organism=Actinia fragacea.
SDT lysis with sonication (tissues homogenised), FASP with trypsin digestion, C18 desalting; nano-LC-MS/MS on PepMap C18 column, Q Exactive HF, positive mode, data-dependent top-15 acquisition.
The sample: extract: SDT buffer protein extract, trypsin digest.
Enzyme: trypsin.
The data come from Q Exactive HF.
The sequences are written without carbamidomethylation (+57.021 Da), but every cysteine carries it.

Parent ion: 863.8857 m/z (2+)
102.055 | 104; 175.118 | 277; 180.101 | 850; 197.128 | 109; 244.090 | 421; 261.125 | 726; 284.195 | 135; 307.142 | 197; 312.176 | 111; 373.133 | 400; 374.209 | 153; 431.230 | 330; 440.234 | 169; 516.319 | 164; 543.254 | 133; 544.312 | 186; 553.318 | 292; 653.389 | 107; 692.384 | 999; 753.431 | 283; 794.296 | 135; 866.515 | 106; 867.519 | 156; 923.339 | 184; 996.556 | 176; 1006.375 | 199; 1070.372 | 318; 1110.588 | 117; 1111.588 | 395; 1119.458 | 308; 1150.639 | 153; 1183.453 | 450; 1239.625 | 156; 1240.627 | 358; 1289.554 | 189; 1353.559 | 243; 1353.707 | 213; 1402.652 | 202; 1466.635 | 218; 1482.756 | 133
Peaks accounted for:
261.125 → b2
1183.453 → y9
373.133 → internal-ENE
431.230 → b4
1070.372 → y8
1119.458 → y9-CH4SO
1353.559 → y11
1466.635 → y12
1402.652 → y12-CH4SO
1006.375 → y8-CH4SO
307.142 → y2
1289.554 → y11-CH4SO
544.312 → b5
923.339 → y7
516.319 → a5
374.209 → b3
284.195 → internal-LGI
794.296 → y6
197.128 → b2-CH4SO
102.055 → Imm-E
Interpretation: LM[Oxidation]LGILM[Oxidation]ENEEDCK, secure
Modifications: oxidation on M2 and oxidation on M7 | Precursor error: -3.2 ppm | Explained intensity: 47% | Bond coverage: 8 of 13 | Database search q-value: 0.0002 | Neutral mass: 1725.757 Da | Order not shown by the fragments: L1-M2, N9-D12, C13-K14